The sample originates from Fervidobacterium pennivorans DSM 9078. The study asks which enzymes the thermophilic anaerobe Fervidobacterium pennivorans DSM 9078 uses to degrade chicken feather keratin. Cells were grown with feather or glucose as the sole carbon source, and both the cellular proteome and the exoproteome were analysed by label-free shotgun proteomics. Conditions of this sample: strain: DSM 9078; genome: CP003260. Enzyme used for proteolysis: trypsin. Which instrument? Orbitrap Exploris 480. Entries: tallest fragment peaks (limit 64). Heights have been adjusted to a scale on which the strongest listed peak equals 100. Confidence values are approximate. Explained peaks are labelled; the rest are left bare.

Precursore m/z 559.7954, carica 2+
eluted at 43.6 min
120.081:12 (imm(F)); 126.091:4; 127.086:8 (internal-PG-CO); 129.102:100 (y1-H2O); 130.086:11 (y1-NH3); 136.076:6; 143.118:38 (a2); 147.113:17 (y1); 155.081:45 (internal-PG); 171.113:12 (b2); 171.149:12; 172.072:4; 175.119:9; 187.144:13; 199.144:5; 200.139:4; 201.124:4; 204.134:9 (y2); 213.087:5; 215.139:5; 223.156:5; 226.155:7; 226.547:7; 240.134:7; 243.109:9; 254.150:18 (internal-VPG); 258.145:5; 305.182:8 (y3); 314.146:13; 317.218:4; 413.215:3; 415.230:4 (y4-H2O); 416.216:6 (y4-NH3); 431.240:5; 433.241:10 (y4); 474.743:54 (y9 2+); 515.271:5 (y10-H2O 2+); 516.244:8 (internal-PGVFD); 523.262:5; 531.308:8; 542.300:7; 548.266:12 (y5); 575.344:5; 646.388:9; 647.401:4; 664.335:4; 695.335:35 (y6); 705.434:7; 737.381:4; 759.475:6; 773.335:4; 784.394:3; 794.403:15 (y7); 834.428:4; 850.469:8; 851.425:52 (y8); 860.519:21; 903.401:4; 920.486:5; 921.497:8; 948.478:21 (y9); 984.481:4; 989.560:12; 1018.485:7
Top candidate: AVPGVFDQTGK, 99%
Modified residues: none
Formula: C50H79N13O16
Theoretical neutral mass: 1117.5768 Da
Explained intensity: 65%
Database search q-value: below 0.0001
Taxon: Fervidobacterium pennivorans
Peptide ends: one end was not made by the enzyme
Order not fixed by the main ion series: A1-V2